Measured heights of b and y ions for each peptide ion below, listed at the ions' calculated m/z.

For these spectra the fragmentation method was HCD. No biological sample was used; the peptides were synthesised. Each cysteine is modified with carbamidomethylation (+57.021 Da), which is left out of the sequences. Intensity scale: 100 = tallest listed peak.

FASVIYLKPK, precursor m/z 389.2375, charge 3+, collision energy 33
147.113(20) (y1)
219.113(32) (b2)
244.166(99) (y2)
306.145(16) (b3)
324.708(5) (y5^2)
372.261(43) (y3)
381.250(14) (y6^2)
430.784(4) (y7^2)
474.300(8) (y8^2)
485.345(46) (y4)
509.818(3) (y9^2)
648.408(100) (y5)
761.492(66) (y6)
860.560(5) (y7)
947.592(3) (y8)

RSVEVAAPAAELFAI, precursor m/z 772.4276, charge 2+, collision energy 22
132.102(1) (y1)
203.139(6) (y2)
343.209(1) (b3)
350.207(10) (y3)
405.727(1) (b8^2)
441.246(2) (b9^2)
463.292(3) (y4)
472.251(1) (b4)
476.764(8) (b10^2)
541.285(62) (b11^2)
571.320(3) (b5)
592.334(2) (y5)
597.828(100) (b12^2)
642.357(7) (b6)
663.371(1) (y6)
671.362(75) (b13^2)
706.880(45) (b14^2)
713.394(31) (b7)
810.447(1) (b8)
831.461(13) (y8)
881.484(3) (b9)
902.498(2) (y9)
952.521(5) (b10)
973.535(1) (y10)
1081.564(21) (b11)
1194.648(20) (b12)
1341.716(3) (b13)
1412.753(1) (b14)

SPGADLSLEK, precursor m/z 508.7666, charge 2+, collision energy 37
147.113(34) (y1)
185.092(32) (b2)
242.114(22) (b3)
276.155(23) (y2)
313.151(3) (b4)
389.239(20) (y3)
428.178(5) (b5)
465.251(54) (y9^2)
476.271(31) (y4)
541.262(7) (b6)
589.356(27) (y5)
628.294(1) (b7)
704.383(21) (y6)
775.420(21) (y7)
832.441(100) (y8)
929.494(4) (y9)

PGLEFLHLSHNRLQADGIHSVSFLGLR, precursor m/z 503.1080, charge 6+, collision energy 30
155.081(7) (b2)
175.119(19) (y1)
229.658(4) (y4^2)
268.166(3) (b3)
288.203(7) (y2)
345.224(100) (y3)
397.208(4) (b4)
397.713(8) (b7^2)
454.255(3) (b8^2)
458.309(19) (y4)
467.918(1) (b12^3)
497.771(3) (b9^2)
544.277(3) (b5)
548.299(2) (b14^3)
590.332(2) (y16^3)
605.377(3) (y5)
610.320(2) (b16^3)
628.346(2) (y17^3)
629.327(12) (b17^3)
657.361(4) (b6)
667.022(4) (b18^3)
692.409(11) (y6)
712.708(2) (b19^3)
741.719(3) (b20^3)
791.477(1) (y7)
794.420(3) (b7)
878.509(2) (y8)
907.504(1) (b8)
943.487(10) (b17^2)
1000.029(3) (b18^2)

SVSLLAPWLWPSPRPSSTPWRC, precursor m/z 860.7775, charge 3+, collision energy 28
187.108(15) (b2)
274.140(12) (b3)
387.224(7) (b4)
500.308(5) (b5)
622.304(3) (y10^2)
714.346(22) (y12^2)
807.386(12) (y13^2)
863.928(3) (y14^2)
956.967(6) (y15^2)
1005.494(100) (y16^2)
1041.012(44) (y17^2)
1097.554(13) (y18^2)
1197.612(6) (y20^2)

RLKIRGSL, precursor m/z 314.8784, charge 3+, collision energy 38
132.102(48) (y1)
219.134(9) (y2)
256.189(4) (b4^2)
270.192(89) (b2)
334.240(14) (b5^2)
362.751(9) (b6^2)
398.287(57) (b3)
406.267(5) (b7^2)
432.257(100) (y4)
511.371(17) (b4)
545.341(50) (y5)
673.436(10) (y6)
724.494(7) (b6)

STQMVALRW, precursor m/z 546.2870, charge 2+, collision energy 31
189.087(21) (b2)
205.097(6) (y1)
273.163(1) (y4^2)
317.146(27) (b3)
322.698(3) (y5^2)
361.198(18) (y2)
444.242(2) (b8^2)
448.186(12) (b4)
452.247(3) (y7^2)
474.282(26) (y3)
545.319(97) (y4)
547.254(3) (b5)
618.292(1) (b6)
644.388(90) (y5)
775.428(100) (y6)
887.477(13) (b8)
903.487(46) (y7)

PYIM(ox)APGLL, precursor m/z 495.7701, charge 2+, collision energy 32
132.102(100) (y1)
245.186(13) (y2)
261.123(24) (b2)
374.207(16) (b3)
399.260(12) (y4)
521.243(35) (b4)
592.280(50) (b5)
746.354(48) (b7)
859.438(11) (b8)

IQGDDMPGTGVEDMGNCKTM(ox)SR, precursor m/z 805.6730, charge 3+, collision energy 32
175.119(7) (y1)
242.150(32) (b2)
262.151(6) (y2)
299.171(5) (b3)
409.186(6) (y3)
485.216(4) (y8^2)
510.234(14) (y4)
529.225(3) (b5)
550.736(9) (y9^2)
608.249(3) (y10^2)
638.329(6) (y5)
660.266(5) (b6)
672.771(5) (y11^2)
750.816(9) (y13^2)
798.360(12) (y6)
801.339(5) (y14^2)
829.850(10) (y15^2)
878.377(100) (y16^2)
912.403(13) (y7)
943.897(7) (y17^2)
969.424(21) (y8)
1087.434(11) (y20^2)
1100.465(20) (y9)
1151.464(16) (y21^2)
1215.491(15) (y10)
1344.534(21) (y11)
1443.603(4) (y12)
1500.624(6) (y13)
1601.672(3) (y14)
1658.693(3) (y15)
1755.746(6) (y16)